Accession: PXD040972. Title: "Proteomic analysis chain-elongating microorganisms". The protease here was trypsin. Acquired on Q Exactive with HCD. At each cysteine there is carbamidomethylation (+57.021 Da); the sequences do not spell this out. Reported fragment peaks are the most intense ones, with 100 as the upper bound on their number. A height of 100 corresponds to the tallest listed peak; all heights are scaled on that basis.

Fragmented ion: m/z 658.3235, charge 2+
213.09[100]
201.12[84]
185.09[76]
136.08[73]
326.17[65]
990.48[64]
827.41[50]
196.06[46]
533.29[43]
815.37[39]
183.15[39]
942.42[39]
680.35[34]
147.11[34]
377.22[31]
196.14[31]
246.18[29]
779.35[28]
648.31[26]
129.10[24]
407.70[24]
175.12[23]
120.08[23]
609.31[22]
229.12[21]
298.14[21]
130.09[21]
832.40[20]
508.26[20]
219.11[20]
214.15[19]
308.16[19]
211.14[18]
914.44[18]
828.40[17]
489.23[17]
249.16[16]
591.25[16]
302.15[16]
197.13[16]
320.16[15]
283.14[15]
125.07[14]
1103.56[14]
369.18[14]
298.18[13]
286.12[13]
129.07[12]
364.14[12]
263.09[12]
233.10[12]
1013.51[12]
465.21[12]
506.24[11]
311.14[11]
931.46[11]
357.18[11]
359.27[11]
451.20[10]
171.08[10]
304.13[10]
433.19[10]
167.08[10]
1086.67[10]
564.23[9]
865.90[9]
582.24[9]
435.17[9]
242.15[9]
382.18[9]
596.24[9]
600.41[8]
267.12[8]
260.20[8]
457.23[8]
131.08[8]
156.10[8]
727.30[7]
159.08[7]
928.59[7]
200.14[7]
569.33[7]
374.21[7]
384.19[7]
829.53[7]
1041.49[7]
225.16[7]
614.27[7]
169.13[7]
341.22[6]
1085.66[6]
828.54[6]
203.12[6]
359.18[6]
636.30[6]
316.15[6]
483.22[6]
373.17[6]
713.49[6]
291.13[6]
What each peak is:
- y1 +K, 147.11
- y2 +V, 246.18
- y3 +M, 377.22
- y4 +M, 508.26
- y5 +T, 609.31
- y6 +A, 680.35
- y7 +F, 827.41
- y8 +Y, 990.48
- y9 +I, 1103.56
- b2 +DP, 213.09
- b3 +I, 326.17
- b4 +Y, 489.23
- b5 +F, 636.30
- y1-H2O, 129.10
- y1-NH3, 130.09
- b3-H2O, 308.16
- a2, 185.09
- a3, 298.18
- internal FAT-H2O, 302.15
- internal ATM, 304.13
- internal FAT, 320.16
- internal TMM, 364.14
- internal PIY, 374.21
- internal YFA, 382.18
- internal FATM, 451.20
- internal YFAT, 483.22
- imm. F, 120.08
- imm. Y, 136.08
Top candidate: DPIYFATMMVK
Confidence: near certain
Modified residues: none | Molecular formula: C61H94N12O16S2 | Monoisotopic mass: 1314.6352 Da | Order not shown by the fragments: D1-P2
Apparently also in the isolation window: DISAVDLGAIVIK, 2+, precursor 657.39. Ions: b2 229.12, y2 260.20, b3 316.15, y3 359.27, y6 600.41, y7 713.49, y11 1085.66